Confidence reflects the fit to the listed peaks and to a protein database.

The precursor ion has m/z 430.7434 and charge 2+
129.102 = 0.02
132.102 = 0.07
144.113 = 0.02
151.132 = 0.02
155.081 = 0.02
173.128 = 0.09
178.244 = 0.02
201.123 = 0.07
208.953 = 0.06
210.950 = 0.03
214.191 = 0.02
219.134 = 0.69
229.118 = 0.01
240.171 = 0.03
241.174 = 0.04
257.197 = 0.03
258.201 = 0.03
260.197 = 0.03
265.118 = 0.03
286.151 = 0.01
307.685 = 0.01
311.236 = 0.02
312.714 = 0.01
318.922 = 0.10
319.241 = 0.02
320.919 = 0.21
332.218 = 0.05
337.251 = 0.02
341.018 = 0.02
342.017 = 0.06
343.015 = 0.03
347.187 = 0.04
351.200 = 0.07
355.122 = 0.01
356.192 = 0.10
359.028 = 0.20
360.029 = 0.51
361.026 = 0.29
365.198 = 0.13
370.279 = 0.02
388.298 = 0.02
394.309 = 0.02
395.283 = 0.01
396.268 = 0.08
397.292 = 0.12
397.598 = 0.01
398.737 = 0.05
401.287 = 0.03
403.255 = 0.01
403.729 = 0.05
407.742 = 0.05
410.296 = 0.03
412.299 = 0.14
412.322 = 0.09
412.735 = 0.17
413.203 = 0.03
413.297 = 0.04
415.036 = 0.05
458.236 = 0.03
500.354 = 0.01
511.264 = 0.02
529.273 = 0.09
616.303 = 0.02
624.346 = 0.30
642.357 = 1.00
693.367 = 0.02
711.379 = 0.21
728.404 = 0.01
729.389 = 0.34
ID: ERATAISL (very strong, 99%)
Modifications: none; Share of listed intensity explained: 50%; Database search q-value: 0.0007; Protein: Transcription elongation factor SPT5 (SUPT5H, O00267); Position in protein: 189-196; Measured neutral mass: 859.472 Da; Residues whose order the peaks leave open: E1-R2, A3-T4
Annotation:
132.102 → y1
219.134 → y2
332.218 → y3
403.255 → y4
286.151 → b2
458.236 → b4
529.273 → b5
642.357 → b6
729.389 → b7
365.198 → b7 2+
201.123 → y2-H2O
511.264 → b5-H2O
624.346 → b6-H2O
711.379 → b7-H2O
356.192 → b7-H2O 2+

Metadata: Sample organism: Homo sapiens. Sample conditions: material: CD34-enriched hematopoietic progenitor cells from mobilized blood; clinical group: benign (no hematological malignancy); extract: HLA class I peptides (W6/32 immunoaffinity); method: nano-LC-MS/MS, Orbitrap Fusion Lumos, CID, positive. Protease: none. Fragmentation by CID.